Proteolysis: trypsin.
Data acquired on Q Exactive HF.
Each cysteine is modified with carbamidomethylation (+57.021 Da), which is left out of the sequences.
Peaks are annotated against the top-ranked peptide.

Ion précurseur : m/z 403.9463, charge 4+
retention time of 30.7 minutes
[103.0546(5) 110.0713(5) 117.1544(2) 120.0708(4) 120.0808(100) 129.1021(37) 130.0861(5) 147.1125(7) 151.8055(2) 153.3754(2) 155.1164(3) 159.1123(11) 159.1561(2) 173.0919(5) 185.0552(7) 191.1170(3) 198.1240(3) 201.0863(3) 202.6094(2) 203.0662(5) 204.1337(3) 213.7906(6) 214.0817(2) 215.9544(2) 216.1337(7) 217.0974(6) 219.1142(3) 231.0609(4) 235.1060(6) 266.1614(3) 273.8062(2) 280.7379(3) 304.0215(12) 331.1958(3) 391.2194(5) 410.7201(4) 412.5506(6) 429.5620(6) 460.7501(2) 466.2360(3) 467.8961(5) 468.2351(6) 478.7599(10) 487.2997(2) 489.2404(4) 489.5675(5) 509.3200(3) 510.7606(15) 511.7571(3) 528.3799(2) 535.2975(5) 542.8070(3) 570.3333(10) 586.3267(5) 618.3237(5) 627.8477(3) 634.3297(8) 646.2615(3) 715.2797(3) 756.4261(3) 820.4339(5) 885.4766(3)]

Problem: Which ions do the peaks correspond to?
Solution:
* 147.1125 = y1 +K
* 331.1958 = y3 +PS
* 487.2997 = y4 +R
* 634.3297 = y5 +M(ox)
* 820.4339 = y7 +SV
* 410.7201 = y7^2+
* 510.7606 = y9^2+ +AE
* 618.3237 = y11^2+ +SK
* 412.5506 = y11^3+
* 489.2404 = y13^3+ +DD
* 129.1021 = y1-H2O
* 130.0861 = y1-NH3
* 216.1337 = y2-H2O
* 570.3333 = y5-CH4SO
* 885.4766 = y8-CH4SO
* 466.2360 = y8-H2O^2+
* 478.7599 = y9-CH4SO^2+
* 586.3267 = y11-CH4SO^2+
* 235.1060 = a2
* 173.0919 = internal AE-CO
* 185.0552 = internal DS-H2O
* 201.0863 = internal AE
* 203.0662 = internal DS
* 231.0609 = internal DD
* 120.0808 = F immonium

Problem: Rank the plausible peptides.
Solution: FDDSKAESVM(ox)RPSK [near certain]

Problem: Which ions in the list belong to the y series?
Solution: y1, y3, y4, y5, y7, y9, y11 and y13.

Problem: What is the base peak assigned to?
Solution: The peak at m/z 120.0808 is F immonium: the immonium ion of phenylalanine.

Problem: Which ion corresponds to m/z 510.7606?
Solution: The peak at m/z 510.7606 is the ion y9^2+, which here means the last 9 residues (AESVMRPSK), charge 2+.